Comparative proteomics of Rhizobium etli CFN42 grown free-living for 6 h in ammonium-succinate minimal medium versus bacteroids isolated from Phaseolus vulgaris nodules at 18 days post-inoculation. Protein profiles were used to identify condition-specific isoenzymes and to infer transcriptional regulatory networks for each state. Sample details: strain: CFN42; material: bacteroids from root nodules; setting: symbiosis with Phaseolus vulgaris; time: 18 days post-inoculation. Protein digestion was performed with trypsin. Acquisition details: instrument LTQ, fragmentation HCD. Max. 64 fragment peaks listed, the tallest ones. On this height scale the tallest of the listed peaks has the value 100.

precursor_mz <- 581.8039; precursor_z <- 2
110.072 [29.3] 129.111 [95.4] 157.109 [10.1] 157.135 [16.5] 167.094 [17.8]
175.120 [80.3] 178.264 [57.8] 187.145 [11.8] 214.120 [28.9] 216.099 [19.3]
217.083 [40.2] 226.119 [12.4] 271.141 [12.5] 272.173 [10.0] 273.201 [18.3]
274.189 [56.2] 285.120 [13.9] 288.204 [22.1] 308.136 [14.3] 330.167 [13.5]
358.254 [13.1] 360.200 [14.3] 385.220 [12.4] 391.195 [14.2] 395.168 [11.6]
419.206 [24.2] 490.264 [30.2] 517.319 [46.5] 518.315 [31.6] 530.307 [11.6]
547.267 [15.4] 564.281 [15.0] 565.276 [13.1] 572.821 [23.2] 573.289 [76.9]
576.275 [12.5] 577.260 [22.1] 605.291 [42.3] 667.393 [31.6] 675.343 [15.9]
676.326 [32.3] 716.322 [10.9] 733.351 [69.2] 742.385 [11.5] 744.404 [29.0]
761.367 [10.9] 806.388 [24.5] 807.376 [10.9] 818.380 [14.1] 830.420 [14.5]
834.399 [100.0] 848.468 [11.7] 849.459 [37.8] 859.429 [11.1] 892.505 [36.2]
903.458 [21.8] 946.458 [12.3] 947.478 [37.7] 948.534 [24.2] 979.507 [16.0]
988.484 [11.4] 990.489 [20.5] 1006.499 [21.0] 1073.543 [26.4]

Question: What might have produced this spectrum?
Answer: RFDEAAAGLGR (0.99)

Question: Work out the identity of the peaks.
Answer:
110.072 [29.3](?) 129.111 [95.4](?) 157.109 [10.1](y1-H2O) 157.135 [16.5](?) 167.094 [17.8](?)
175.120 [80.3](y1) 178.264 [57.8](?) 187.145 [11.8](?) 214.120 [28.9](int AAA) 216.099 [19.3](?)
217.083 [40.2](?) 226.119 [12.4](?) 271.141 [12.5](int AAAG) 272.173 [10.0](?) 273.201 [18.3](?)
274.189 [56.2](?) 285.120 [13.9](?) 288.204 [22.1](?) 308.136 [14.3](?) 330.167 [13.5](?)
358.254 [13.1](?) 360.200 [14.3](?) 385.220 [12.4](y4-NH3) 391.195 [14.2](?) 395.168 [11.6](?)
419.206 [24.2](b3) 490.264 [30.2](?) 517.319 [46.5](?) 518.315 [31.6](?) 530.307 [11.6](?)
547.267 [15.4](?) 564.281 [15.0](?) 565.276 [13.1](?) 572.821 [23.2](?) 573.289 [76.9](parent-NH3^2)
576.275 [12.5](?) 577.260 [22.1](?) 605.291 [42.3](?) 667.393 [31.6](?) 675.343 [15.9](?)
676.326 [32.3](?) 716.322 [10.9](?) 733.351 [69.2](?) 742.385 [11.5](?) 744.404 [29.0](y8)
761.367 [10.9](b7) 806.388 [24.5](?) 807.376 [10.9](?) 818.380 [14.1](b8) 830.420 [14.5](?)
834.399 [100.0](?) 848.468 [11.7](?) 849.459 [37.8](?) 859.429 [11.1](y9) 892.505 [36.2](?)
903.458 [21.8](?) 946.458 [12.3](?) 947.478 [37.7](?) 948.534 [24.2](?) 979.507 [16.0](?)
988.484 [11.4](b10) 990.489 [20.5](?) 1006.499 [21.0](y10) 1073.543 [26.4](?)
Apparently also in the isolation window: TDLTQDVSER (2+, m/z 582.28): 217.08 [b2] | 330.17 [b3] | 391.20 [y3] | 490.26 [y4] | 605.29 [y5] | 733.35 [y6] | 834.40 [y7] | 947.48 [y8]